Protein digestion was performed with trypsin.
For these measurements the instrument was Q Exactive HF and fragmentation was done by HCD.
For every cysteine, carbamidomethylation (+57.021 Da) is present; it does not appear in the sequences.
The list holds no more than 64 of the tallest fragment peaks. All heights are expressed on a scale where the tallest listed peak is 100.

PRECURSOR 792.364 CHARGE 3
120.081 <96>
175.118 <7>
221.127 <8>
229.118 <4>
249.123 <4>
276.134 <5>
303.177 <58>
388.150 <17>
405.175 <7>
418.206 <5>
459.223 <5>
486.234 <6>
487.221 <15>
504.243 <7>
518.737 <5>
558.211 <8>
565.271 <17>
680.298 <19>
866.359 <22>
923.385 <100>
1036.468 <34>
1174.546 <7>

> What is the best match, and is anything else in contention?
QFEVLSTNGDTFLGGEDFDQR [confident, 99%]

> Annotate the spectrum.
imm F = 120.081 | y1 = 175.118 | internal TF-CO = 221.127 | internal EV = 229.118 | internal TF = 249.123 | b2 = 276.134 | y2 = 303.177 | b3-NH3 = 388.150 | b3 = 405.175 | y3 = 418.206 | b4-H2O = 486.234 | b4-NH3 = 487.221 | b4 = 504.243 | y9 2+ = 518.737 | y4 = 565.271 | y5 = 680.298 | y7 = 866.359 | y8 = 923.385 | y9 = 1036.468

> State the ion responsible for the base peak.
Peak m/z 923.385 -> y8: the last 8 residues (GGEDFDQR), charge 1+.